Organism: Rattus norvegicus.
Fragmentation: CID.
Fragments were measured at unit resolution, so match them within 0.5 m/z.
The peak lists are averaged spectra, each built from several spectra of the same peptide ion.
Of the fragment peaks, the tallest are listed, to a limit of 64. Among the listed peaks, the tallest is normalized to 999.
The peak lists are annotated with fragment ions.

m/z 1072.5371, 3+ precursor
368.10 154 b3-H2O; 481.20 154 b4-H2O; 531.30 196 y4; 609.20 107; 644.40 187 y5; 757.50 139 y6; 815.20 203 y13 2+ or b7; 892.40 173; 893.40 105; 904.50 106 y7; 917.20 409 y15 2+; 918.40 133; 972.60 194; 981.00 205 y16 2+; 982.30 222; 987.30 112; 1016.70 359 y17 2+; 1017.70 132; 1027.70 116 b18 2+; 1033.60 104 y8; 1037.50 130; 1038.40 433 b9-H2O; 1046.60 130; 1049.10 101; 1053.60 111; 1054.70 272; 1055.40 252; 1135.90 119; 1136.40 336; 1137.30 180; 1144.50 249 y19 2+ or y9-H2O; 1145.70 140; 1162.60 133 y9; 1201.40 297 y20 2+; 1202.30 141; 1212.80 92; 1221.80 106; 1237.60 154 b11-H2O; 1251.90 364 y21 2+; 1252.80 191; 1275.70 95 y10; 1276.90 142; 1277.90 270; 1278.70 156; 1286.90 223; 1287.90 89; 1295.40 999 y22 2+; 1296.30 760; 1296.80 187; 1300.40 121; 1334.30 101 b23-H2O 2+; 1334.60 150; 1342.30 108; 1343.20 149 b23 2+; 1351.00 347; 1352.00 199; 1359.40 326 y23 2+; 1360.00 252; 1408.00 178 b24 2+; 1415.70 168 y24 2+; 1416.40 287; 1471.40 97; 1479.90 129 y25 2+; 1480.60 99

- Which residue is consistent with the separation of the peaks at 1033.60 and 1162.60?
  A residue mass of 129.04, that of glutamate (E), matches the observed gap of 129.00.

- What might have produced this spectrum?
  EQQLQSTLQQAQGFHSEIEEFLLELNR (confidence 99%)

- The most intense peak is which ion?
  The ion observed at m/z 1295.40 is y22 2+. It represents the last 22 residues (STLQQAQGFHSEIEEFLLELNR), charge 2+.

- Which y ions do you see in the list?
  y4, y5, y6, y7, y8, y9, y10, y15, y16, y17, y20, y21, y22, y23, y24 and y25.

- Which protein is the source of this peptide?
  Microtubule-actin cross-linking factor 1 (Macf1, D3ZHV2), residues 4366 to 4392.

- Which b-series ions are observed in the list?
  b18, b23 and b24.